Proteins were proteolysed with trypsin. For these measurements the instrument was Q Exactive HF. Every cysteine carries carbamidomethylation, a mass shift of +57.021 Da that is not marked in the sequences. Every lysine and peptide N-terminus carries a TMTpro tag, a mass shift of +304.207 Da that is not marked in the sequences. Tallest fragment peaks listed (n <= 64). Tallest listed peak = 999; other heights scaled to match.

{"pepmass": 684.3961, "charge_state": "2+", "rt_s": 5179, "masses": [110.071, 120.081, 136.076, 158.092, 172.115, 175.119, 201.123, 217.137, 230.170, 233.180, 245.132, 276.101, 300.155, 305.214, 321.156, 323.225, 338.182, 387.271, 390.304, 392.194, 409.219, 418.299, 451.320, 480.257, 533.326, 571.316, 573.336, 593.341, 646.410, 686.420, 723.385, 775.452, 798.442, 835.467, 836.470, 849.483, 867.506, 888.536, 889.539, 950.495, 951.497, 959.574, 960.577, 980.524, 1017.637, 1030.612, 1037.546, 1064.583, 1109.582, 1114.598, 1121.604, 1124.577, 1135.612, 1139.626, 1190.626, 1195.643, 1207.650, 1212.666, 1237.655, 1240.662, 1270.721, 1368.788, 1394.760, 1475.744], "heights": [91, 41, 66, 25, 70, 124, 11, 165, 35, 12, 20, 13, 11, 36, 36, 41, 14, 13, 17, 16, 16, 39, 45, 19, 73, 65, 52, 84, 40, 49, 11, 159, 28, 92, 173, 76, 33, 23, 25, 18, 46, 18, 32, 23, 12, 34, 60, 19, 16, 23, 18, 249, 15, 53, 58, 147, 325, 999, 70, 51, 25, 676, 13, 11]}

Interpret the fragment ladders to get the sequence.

From precursor m/z 684.3961 and charge 2+, the neutral mass comes to 1366.778 Da.

We read the y series from the C-terminus, starting from water plus a proton (19.018):
y1 175.119: +156.101 = R
y2 338.182: +163.063 = Y
y3 409.219: +71.037 = A
y4 480.257: +71.038 = A
y5 593.341: +113.084 = L/I
y7 835.467: +242.126 = a gap that could be E + L/I
y8 950.495: +115.028 = D
From: last y ion; to: whole peptide (MH+); difference: 417.29 = L/I with the terminal +304.21

b ladder from the N-terminus, baseline proton = 1.007:
b1 418.299: +417.292 = L/I with the terminal +304.21
b2 533.326: +115.027 = D
b3 646.410: +113.084 = L/I
b4 775.452: +129.042 = E
b5 888.536: +113.084 = L/I
b6 959.574: +71.038 = A
b7 1030.612: +71.038 = A
From the last b ion up to MH+ less water: 319.16 = a gap that could be R + Y

Result: LDIEIAAYR, 1366.778 Da (calculated). The ladders do not distinguish L from I.

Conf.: almost certain, 99%
Ion assignments:
| m/z | ion |
|---|---|
| 136.076 | imm(Y) |
| 158.092 | y(1)-NH3+ |
| 175.119 | y(1)+ |
| 305.214 | intact tag |
| 321.156 | y(2)-NH3+ |
| 338.182 | y(2)+ |
| 390.304 | a(1)+ |
| 392.194 | y(3)-NH3+ |
| 409.219 | y(3)+ |
| 418.299 | b(1)+ |
| 480.257 | y(4)+ |
| 533.326 | b(2)+ |
| 593.341 | y(5)+ |
| 646.410 | b(3)+ |
| 775.452 | b(4)+ |
| 835.467 | y(7)+ |
| 888.536 | b(5)+ |
| 889.539 | b(5)+ 13C |
| 950.495 | y(8)+ |
| 959.574 | b(6)+ |
| 1030.612 | b(7)+ |